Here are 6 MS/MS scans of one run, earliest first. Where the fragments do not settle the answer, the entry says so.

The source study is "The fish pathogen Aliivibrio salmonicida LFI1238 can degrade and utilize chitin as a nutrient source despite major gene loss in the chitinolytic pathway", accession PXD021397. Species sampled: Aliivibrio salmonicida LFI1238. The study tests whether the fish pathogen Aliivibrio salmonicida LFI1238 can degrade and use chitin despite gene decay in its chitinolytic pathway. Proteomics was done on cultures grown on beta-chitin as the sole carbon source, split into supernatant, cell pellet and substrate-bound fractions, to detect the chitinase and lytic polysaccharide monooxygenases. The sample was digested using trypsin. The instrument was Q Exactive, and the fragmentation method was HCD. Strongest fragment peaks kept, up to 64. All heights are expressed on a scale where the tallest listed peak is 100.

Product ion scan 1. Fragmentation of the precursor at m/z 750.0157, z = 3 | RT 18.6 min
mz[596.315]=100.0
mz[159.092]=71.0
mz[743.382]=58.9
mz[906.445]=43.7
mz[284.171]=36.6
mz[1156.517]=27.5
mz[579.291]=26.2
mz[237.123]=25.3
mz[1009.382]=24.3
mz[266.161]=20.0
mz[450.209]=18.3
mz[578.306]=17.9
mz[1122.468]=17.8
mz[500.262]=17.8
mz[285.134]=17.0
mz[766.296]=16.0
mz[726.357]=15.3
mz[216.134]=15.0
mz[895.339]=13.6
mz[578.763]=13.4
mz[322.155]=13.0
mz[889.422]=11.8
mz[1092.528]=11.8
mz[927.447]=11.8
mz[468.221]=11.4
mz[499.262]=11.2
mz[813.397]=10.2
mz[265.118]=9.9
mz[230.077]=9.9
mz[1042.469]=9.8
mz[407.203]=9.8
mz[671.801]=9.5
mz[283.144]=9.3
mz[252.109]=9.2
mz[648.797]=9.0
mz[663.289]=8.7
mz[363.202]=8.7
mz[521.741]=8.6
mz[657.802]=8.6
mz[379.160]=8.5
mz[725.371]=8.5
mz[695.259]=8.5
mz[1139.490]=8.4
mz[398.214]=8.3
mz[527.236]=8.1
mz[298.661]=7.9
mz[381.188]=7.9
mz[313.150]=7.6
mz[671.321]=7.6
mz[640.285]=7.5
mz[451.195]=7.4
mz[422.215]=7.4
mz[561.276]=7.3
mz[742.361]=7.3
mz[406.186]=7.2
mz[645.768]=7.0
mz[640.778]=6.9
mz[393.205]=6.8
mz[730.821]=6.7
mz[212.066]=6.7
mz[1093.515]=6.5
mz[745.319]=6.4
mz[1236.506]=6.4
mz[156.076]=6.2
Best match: SKFHGNAANN[+0.9840]NWYFPTNHK (prob. 75%); alternatively SKFHGNAAN[+0.9840]NNWYFPTNHK (prob. 20%)
Neutral mass: 2247.025 Da
Identified fragments (first sequence): 159.092 -> Imm-W | 216.134 -> b2+ | 230.077 -> internal NN[+0.9840] | 252.109 -> internal NH | 266.161 -> y2-H2O+ | 284.171 -> y2+ | 285.134 -> internal FH | 298.661 -> y5++ | 313.150 -> internal PTN | 363.202 -> b3+ | 381.188 -> y3-NH3+ | 398.214 -> y3+ | 407.203 -> b8++ | 450.209 -> internal PTNH | 499.262 -> y4+ | 500.262 -> b4+ | 521.741 -> b10++ | 578.306 -> y5-H2O+ | 578.763 -> b11++ | 579.291 -> y5-NH3+ | 596.315 -> y5+ | 663.289 -> b12-NH3++ | 671.321 -> b6+ | 671.801 -> b12++ | 725.371 -> y6-H2O+ | 726.357 -> y6-NH3+ | 742.361 -> b7+ | 743.382 -> y6+ | 813.397 -> b8+ | 889.422 -> y7-NH3+ | 906.445 -> y7+ | 927.447 -> b9+ | 1042.469 -> b10+ | 1092.528 -> y8+ | 1139.490 -> b11-NH3+ | 1156.517 -> b11+

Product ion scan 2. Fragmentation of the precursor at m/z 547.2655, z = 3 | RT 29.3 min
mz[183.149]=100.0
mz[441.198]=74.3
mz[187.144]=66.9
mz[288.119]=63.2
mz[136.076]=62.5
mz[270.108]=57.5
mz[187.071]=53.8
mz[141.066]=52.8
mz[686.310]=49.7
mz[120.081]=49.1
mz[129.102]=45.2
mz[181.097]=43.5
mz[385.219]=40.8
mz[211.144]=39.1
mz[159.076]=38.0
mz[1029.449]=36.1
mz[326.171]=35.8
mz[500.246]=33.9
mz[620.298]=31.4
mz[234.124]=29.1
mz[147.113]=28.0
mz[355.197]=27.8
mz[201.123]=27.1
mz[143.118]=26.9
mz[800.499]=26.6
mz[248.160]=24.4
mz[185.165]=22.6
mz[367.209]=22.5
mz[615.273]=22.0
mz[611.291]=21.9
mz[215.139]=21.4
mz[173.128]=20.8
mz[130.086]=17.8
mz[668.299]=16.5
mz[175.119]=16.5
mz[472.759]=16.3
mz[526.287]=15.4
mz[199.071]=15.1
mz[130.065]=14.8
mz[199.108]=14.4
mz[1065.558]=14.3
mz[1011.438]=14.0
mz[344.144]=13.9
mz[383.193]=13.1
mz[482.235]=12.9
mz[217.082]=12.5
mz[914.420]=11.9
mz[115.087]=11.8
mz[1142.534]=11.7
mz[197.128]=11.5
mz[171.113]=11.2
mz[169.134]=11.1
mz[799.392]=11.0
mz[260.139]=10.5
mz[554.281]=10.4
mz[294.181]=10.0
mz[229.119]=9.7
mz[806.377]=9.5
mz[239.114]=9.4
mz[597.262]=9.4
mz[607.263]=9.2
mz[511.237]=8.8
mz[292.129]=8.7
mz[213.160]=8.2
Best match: ADTLPLDDIADN[+0.9840]HTK (prob. 99%)
Modifications: deamidation on N12 | Calculated mass: 1638.7737 Da | Share of listed intensity explained: 49% | Backbone bonds with an ion: 13 of 14 | Neutral mass: 1638.775 Da | Order not fixed by the main ion series: A1-D2
Identified fragments: 129.102 -> y1-H2O+ | 130.086 -> y1-NH3+ | 147.113 -> y1+ | 159.076 -> a2+ | 187.071 -> b2+ | 248.160 -> y2+ | 270.108 -> b3-H2O+ | 288.119 -> b3+ | 326.171 -> internal PLD | 344.144 -> internal LDD | 367.209 -> y3-H2O+ | 383.193 -> b4-H2O+ | 385.219 -> y3+ | 441.198 -> internal PLDD | 482.235 -> y4-H2O+ | 500.246 -> y4+ | 554.281 -> internal PLDDI | 597.262 -> y5-H2O+ | 611.291 -> y11-H2O++ | 615.273 -> y5+ | 620.298 -> y11++ | 668.299 -> y6-H2O+ | 686.310 -> y6+ | 799.392 -> y7+ | 914.420 -> y8+ | 1011.438 -> y9-H2O+ | 1029.449 -> y9+ | 1142.534 -> y10+

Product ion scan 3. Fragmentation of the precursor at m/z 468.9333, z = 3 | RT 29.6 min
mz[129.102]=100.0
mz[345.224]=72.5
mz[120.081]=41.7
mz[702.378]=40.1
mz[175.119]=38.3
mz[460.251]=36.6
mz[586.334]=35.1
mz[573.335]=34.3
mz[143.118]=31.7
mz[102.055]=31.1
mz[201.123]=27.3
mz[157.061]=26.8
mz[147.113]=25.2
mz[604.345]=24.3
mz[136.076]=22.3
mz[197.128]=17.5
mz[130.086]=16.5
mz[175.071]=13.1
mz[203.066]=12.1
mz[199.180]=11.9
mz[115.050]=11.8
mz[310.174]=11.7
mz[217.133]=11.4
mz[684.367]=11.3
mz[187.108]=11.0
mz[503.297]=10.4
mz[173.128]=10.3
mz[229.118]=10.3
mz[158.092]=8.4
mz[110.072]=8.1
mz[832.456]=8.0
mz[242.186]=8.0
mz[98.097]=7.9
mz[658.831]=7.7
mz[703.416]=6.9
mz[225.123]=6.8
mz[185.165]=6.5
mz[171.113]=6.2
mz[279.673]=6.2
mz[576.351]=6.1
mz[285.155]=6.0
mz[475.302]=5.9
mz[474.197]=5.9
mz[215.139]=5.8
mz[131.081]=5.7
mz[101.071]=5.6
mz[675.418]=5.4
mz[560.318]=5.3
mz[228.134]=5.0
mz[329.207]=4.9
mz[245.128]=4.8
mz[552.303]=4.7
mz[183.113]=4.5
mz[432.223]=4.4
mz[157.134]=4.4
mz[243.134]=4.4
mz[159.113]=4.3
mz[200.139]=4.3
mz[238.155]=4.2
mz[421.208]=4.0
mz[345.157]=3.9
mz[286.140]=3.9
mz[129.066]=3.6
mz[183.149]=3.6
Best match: no confident match
Neutral mass: 1403.778 Da

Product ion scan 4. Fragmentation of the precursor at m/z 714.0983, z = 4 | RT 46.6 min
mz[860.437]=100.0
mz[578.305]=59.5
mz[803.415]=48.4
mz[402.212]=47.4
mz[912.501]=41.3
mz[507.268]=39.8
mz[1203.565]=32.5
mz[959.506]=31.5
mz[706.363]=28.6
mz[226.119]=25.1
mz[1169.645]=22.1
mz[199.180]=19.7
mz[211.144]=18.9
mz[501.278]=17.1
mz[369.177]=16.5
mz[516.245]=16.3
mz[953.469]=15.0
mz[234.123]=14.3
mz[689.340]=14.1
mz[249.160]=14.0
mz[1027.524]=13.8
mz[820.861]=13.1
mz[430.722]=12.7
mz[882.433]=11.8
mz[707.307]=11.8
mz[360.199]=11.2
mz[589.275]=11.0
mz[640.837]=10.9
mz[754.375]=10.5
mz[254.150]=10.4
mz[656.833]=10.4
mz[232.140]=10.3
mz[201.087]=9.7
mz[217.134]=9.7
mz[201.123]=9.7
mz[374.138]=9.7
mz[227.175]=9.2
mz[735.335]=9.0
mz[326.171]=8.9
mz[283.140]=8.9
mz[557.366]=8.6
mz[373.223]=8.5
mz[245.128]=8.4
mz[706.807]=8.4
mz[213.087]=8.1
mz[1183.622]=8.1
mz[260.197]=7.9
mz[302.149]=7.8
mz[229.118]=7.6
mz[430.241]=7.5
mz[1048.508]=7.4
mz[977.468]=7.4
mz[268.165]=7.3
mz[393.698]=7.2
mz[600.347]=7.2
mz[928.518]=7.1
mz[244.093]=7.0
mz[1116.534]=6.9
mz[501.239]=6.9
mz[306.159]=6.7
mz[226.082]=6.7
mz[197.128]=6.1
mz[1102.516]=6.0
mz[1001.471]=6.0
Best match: IAEETPELIHQAAIDPLVGPQAFQGR plus an iron(III) ion in place of three protons (+52.911 Da), site not determined (prob. 40%)
Neutral mass: 2852.364 Da
Identified fragments: 199.180 -> internal LI-CO | 201.087 -> internal AE | 201.123 -> internal ID-CO | 211.144 -> internal PL | 213.087 -> internal DP | 226.119 -> internal PQ | 227.175 -> internal LI | 229.118 -> internal ID | 232.140 -> y2+ | 254.150 -> internal VGP | 283.140 -> internal GPQ | 326.171 -> internal IDP | 360.199 -> y3+ | 393.698 -> y7-NH3++ | 402.212 -> y7++ | 430.722 -> y8++ | 507.268 -> y4+ | 578.305 -> y5+ | 689.340 -> y6-NH3+ | 706.363 -> y6+ | 803.415 -> y7+ | 860.437 -> y8+ | 959.506 -> y9+ | 1169.645 -> y11+

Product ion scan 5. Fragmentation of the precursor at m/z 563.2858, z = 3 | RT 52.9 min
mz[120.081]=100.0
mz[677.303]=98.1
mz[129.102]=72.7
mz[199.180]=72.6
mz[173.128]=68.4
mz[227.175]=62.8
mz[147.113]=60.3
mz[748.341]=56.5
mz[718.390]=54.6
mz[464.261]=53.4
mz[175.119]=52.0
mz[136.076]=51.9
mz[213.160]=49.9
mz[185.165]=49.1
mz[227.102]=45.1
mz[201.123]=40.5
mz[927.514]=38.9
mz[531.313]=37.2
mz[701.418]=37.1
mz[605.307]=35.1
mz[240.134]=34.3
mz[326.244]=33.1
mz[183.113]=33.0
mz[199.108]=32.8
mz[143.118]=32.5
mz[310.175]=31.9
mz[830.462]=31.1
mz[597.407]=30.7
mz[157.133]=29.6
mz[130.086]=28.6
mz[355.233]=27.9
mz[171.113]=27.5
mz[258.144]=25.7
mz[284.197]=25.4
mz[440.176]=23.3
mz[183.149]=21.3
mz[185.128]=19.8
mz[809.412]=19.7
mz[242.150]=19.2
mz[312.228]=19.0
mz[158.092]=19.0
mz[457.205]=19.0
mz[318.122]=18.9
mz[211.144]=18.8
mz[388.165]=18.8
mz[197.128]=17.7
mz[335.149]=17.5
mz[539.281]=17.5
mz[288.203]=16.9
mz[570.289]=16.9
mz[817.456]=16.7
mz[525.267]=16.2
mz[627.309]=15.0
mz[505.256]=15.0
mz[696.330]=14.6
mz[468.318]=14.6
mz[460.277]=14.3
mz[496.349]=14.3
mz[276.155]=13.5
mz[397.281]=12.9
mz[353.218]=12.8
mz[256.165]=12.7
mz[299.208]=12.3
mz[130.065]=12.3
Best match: N[+0.9840]GVNAIGLSLADGGLC[+57.0215]R (prob. 90%); alternatively NGVN[+0.9840]AIGLSLADGGLC[+57.0215]R (prob. 5%)
Modifications: deamidation on N1 and carbamidomethylation on C16 | Calculated mass: 1686.8359 Da | Share of listed intensity explained: 18% | Backbone bonds with an ion: 8 of 16 | Neutral mass: 1686.836 Da | Order not fixed by the main ion series: N1-A5, L8-L10, D12-G13, G14-L15
Identified fragments (first sequence): 158.092 -> y1-NH3+ | 175.119 -> y1+ | 318.122 -> y2-NH3+ | 335.149 -> y2+ | 440.176 -> b5-NH3+ | 457.205 -> b5+ | 505.256 -> y4+ | 570.289 -> b6+ | 627.309 -> b7+ | 677.303 -> y6+ | 748.341 -> y7+ | 809.412 -> b9-H2O+

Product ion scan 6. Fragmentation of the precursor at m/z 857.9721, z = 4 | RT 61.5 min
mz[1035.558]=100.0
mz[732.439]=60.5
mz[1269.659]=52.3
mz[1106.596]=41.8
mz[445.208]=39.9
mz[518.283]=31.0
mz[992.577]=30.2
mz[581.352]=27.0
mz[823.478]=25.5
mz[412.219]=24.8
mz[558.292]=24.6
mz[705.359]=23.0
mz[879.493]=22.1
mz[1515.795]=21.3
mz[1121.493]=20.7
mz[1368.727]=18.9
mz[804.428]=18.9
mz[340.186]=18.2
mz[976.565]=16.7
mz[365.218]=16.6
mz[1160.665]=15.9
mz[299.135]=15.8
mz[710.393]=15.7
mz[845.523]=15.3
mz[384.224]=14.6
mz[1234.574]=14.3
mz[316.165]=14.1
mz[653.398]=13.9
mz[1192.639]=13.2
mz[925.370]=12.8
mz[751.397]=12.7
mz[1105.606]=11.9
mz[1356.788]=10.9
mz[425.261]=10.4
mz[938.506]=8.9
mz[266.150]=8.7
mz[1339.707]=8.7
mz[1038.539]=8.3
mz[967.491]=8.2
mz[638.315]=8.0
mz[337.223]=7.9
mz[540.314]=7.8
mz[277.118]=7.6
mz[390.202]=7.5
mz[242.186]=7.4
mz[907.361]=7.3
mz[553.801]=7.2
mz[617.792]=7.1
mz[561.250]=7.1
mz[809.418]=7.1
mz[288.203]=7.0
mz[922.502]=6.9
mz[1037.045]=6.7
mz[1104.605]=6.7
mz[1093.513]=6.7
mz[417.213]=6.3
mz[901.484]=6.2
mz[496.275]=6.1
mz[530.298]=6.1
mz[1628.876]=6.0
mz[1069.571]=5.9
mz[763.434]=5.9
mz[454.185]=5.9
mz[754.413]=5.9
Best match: no peptide assigned
Neutral mass: 3427.859 Da